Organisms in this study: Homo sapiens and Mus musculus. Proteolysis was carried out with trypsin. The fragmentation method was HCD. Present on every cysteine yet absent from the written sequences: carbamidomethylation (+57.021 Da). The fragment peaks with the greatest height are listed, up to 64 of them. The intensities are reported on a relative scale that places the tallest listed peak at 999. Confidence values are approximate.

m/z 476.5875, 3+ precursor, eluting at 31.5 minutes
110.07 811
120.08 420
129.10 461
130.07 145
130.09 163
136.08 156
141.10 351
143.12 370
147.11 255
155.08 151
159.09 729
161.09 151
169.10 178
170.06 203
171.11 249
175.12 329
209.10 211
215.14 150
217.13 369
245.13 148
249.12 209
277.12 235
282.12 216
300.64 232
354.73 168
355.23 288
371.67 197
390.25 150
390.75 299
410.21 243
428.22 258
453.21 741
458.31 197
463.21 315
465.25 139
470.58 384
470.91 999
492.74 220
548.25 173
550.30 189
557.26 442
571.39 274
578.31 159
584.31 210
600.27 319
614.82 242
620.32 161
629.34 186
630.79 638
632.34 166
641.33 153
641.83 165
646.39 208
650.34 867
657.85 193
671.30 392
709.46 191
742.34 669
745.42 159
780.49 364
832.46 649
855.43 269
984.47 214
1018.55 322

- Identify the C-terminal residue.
  Lysine [K].

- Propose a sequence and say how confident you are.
  KGSHWWERLTK
Estimated confidence: very high
Alternatives: n/a

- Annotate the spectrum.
  110.07 -> imm(H) | 129.10 -> y1-H2O | 130.09 -> y1-NH3 | 147.11 -> y1 | 159.09 -> imm(W) | 169.10 -> b2-NH3 | 282.12 -> int. GSH | 410.21 -> b4 | 470.58 -> parent-H2O^3 | 470.91 -> parent-NH3^3 | 578.31 -> y8^2 | 641.33 -> b10^2 | 641.83 -> b10^2 isotope | 646.39 -> y5 | 650.34 -> y10^2 | 832.46 -> y6 | 1018.55 -> y7
Probable co-eluting peptide: APFEEIAAHCGAR [z=3] - 175.12 -> y1 | 463.21 -> y4 | 600.27 -> y5 | 671.30 -> y6 | 742.34 -> y7 | 855.43 -> y8 | 984.47 -> y9